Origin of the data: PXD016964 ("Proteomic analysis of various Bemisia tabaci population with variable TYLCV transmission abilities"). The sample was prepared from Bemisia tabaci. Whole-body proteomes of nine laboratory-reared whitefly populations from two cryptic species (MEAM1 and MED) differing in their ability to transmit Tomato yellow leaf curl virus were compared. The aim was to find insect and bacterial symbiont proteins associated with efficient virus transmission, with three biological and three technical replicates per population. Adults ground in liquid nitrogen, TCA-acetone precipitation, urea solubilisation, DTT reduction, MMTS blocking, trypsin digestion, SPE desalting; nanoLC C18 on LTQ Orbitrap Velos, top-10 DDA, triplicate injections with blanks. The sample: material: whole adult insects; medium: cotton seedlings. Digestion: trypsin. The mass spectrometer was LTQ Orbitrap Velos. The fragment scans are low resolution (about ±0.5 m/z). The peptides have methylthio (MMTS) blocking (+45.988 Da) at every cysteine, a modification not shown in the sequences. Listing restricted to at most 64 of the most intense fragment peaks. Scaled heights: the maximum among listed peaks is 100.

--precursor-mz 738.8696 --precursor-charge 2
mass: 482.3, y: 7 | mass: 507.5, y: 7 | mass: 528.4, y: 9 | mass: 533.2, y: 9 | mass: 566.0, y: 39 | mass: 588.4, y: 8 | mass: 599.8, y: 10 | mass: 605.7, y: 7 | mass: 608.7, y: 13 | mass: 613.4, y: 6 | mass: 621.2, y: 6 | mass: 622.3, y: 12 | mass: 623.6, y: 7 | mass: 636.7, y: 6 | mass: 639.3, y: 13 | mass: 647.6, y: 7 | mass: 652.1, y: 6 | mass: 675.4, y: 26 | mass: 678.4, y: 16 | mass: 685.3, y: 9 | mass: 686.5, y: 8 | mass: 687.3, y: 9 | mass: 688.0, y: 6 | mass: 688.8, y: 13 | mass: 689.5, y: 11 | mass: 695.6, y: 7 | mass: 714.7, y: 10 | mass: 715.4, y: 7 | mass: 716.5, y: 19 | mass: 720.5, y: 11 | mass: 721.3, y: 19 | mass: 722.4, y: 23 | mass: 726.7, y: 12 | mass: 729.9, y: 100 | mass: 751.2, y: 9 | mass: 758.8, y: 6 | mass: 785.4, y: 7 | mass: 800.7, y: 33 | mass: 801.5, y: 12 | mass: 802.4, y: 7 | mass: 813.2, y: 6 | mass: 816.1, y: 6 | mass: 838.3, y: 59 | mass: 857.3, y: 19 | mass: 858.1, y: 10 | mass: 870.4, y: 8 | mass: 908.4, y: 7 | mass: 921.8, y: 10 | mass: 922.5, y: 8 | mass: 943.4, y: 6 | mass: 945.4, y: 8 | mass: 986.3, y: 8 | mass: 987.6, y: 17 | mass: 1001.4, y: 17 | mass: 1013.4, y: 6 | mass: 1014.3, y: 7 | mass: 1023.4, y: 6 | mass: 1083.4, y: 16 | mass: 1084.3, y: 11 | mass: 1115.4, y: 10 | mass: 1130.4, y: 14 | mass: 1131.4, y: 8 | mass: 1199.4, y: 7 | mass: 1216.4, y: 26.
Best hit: FLTNYYSAADALK - almost certain
Modified residues: none | Formula: C69H101N15O21 | Calculated mass: 1475.7296 Da | Error: -3.4 ppm | Share of listed intensity explained: 36% | Protein: Ubiquitin-like domain-containing protein (BEMITA_LOCUS2152, A0A9P0EYW5) | Observed mass: 1475.725 Da | Order taken from the database: F1-L2, A8-K13
Explained peaks: {"729.9": "precursor-H2O^2", "838.3": "y8", "675.4": "y7", "1216.4": "y11", "1001.4": "y9", "608.7": "y11^2", "639.3": "b5", "622.3": "b5-NH3", "1115.4": "y10", "588.4": "y6", "1014.3": "b9-NH3", "621.2": "b5-H2O", "1013.4": "b9-H2O", "943.4": "b8-NH3"}